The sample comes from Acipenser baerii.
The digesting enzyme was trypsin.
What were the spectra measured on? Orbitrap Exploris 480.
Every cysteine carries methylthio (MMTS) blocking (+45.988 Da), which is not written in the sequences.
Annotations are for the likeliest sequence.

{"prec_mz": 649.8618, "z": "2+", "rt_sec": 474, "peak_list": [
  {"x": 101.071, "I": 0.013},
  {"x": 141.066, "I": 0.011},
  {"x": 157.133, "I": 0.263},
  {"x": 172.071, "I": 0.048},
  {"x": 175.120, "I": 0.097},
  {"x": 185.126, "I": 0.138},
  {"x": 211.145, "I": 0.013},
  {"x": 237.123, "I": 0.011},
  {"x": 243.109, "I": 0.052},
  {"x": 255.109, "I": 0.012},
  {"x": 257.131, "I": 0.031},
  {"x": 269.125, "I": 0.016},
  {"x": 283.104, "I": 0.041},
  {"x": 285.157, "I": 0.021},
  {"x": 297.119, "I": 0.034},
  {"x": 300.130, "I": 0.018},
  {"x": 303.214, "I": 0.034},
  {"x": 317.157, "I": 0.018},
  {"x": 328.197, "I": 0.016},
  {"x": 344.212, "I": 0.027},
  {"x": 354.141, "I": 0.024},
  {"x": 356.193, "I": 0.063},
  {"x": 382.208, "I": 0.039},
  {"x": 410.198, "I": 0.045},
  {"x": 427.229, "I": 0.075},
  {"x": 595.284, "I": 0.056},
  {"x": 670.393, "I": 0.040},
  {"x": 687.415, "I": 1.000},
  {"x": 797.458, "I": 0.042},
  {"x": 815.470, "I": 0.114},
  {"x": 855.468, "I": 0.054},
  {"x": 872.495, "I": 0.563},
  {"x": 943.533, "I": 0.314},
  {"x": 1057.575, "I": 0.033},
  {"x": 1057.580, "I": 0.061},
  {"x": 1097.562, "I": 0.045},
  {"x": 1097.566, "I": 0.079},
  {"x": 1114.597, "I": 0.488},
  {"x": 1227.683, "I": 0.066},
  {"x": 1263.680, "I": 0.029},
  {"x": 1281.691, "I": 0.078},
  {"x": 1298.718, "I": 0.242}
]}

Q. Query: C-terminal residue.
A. Arginine, i.e. R.

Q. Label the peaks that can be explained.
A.
| m/z | ion |
|---|---|
| 687.415 | y6 |
| 872.495 | y8 |
| 1114.597 | y11 |
| 943.533 | y9 |
| 157.133 | a2 |
| 1298.718 | precursor |
| 185.126 | b2 |
| 815.470 | y7 |
| 175.120 | y1 |
| 1097.566 | y11-NH3 |
| 427.229 | b5 |
| 1227.683 | y12 |
| 356.193 | b4 |
| 595.284 | b7-NH3 |
| 855.468 | y8-NH3 |
| 243.109 | internal-GNA |
| 172.071 | internal-GN |
| 797.458 | y7-H2O |
| 670.393 | y6-NH3 |
| 303.214 | y2 |
| 1057.575 | y10 |
| 344.212 | y6^2+ |
| 285.157 | internal-LGN |
| 300.130 | internal-GNAG |
| 328.197 | a4 |
| 101.071 | immonium Q |

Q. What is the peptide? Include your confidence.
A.
#1 ALGNAGQPSSIKR	99%

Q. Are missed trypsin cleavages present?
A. Missed after K12; count 1.

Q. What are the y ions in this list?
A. y1, y2, y6, y7, y8, y9, y10, y11 and y12.

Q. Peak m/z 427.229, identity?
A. The peak at m/z 427.229 is assigned to b5, which represents the first 5 residues (ALGNA), charge 1+.

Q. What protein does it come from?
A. Vitellogenin (EOD39_12989, A0A662YPP2, Acipenser ruthenus), residues 479 to 491 (not unique: other genes encoding it, 5).